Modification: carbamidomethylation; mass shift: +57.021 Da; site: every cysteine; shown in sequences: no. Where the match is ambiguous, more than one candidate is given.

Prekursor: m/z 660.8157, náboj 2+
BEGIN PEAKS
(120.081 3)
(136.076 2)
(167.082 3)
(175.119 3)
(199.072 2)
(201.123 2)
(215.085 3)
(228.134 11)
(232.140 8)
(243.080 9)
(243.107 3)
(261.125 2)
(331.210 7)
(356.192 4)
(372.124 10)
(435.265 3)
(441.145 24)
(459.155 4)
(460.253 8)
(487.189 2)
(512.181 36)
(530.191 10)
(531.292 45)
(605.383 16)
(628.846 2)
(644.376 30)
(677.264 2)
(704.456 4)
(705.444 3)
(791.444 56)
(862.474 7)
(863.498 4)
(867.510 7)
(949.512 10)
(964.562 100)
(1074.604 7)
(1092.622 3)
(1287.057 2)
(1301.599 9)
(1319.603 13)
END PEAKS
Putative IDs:
  (-17.03)-QMESAFIAEVGR (prob. 99%)
Precursor error: -0.9 ppm; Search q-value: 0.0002; Protein match: Coenzyme Q-binding protein COQ10 homolog B, mitochondrial (LOC113505808, A0A7E5WUD1); Position in protein: 189-200; Stretches of unproven order: Q1-M2
What each peak is:
* 791.444 = y7
* 531.292 = y5
* 512.181 = b5-H2O
* 644.376 = y6
* 441.145 = b4-H2O
* 372.124 = b3
* 949.512 = y9
* 530.191 = b5
* 243.080 = b2
* 460.253 = y4
* 232.140 = y2
* 862.474 = y8
* 331.210 = y3
* 459.155 = b4
* 120.081 = imm(F)
* 215.085 = a2
* 175.119 = y1
* 677.264 = b6

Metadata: Species in the dataset: Spodoptera frugiperda and Trichoplusia ni. Recorded for this sample: strain: High Five; material: cells; extract: tryptic peptides, high pH reversed-phase prefractionated; method: MaxQuant Andromeda peak list, HCD FTMS. Enzyme used for proteolysis: trypsin. Where isotope peaks gave a fragment's charge, it was converted to its singly charged m/z.